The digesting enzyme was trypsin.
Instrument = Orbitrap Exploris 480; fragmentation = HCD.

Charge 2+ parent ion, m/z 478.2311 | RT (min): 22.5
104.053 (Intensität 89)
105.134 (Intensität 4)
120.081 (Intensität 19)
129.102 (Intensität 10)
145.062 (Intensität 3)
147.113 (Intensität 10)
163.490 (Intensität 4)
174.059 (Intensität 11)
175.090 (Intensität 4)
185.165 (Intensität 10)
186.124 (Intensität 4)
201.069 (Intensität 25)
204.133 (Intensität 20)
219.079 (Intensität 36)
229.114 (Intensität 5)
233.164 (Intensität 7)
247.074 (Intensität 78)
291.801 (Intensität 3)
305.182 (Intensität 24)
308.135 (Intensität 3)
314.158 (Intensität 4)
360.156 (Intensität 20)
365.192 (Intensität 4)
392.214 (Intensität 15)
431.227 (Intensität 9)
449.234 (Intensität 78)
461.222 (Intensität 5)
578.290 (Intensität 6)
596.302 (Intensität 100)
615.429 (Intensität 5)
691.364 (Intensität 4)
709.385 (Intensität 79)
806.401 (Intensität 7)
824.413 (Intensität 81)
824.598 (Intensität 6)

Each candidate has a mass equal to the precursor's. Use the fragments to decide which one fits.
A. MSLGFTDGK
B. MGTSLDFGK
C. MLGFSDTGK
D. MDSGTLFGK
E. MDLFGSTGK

Choose E, MDLFGSTGK. Ion types: b and y; matched: 4 for A, 3 for B, 4 for C, 5 for D and 10 for E.

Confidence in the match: 0.99
Interpreted peaks: imm M (104.053), imm F (120.081), y1-H2O (129.102), int. GS (145.062), y1 (147.113), y2-H2O (186.124), y2 (204.133), a2 (219.079), b2 (247.074), y3 (305.182), b3 (360.156), y4 (392.214), y5-H2O (431.227), y5 (449.234), y6-H2O (578.290), y6 (596.302), y7 (709.385), y8-H2O (806.401), y8 (824.413)